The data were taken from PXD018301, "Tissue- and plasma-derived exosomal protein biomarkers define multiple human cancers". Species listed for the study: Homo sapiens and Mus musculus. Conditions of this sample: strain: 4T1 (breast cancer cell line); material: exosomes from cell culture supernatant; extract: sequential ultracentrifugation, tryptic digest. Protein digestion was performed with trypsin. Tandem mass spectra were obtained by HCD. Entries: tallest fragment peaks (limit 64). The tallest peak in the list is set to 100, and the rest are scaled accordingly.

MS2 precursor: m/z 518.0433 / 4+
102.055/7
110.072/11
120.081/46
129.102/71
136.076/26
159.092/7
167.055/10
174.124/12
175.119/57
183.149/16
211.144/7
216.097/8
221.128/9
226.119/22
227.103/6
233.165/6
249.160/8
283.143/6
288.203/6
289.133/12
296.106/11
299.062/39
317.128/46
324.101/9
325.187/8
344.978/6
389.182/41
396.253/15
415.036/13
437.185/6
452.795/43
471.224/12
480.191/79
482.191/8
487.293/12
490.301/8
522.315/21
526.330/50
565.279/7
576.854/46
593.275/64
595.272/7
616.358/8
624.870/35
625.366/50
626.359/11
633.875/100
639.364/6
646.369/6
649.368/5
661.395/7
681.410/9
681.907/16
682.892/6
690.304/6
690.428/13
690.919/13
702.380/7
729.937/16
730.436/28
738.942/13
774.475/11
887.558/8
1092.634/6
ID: (cam)-VC(cam)YLPLNTFLLRPLHR - 0.90
PTMs: carbamidomethylation on the N-terminus and carbamidomethylation on C2; Elemental formula: C96H153N27O22S; Calculated monoisotopic mass: 2068.1404 Da; Error: +1.8 ppm; Intensity explained: 75%; Cleavages seen: 10 of 15; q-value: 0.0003; Observed mass: 2068.144 Da
Matched peaks:
110.072  immonium H
120.081  immonium F
129.102  a1
136.076  immonium Y
175.119  y1
183.149  LP-CO internal
211.144  LP internal
216.097  NT internal
289.133  a2
296.106  C(cam)Y-CO internal
317.128  b2
324.101  C(cam)Y internal
325.187  PLN internal
396.253  y6²⁺
437.185  C(cam)YL internal
452.795  y7²⁺
480.191  b3
487.293  YLPL internal
522.315  y4
526.330  y8²⁺
565.279  a4
576.854  y9²⁺
593.275  b4
624.870  y10-H2O²⁺
625.366  y10-NH3²⁺
633.875  y10²⁺
661.395  y5-NH3
681.410  y11-H2O²⁺
681.907  y11-NH3²⁺
729.937  y12-H2O²⁺
730.436  y12-NH3²⁺
738.942  y12²⁺
774.475  y6-NH3
887.558  y7-NH3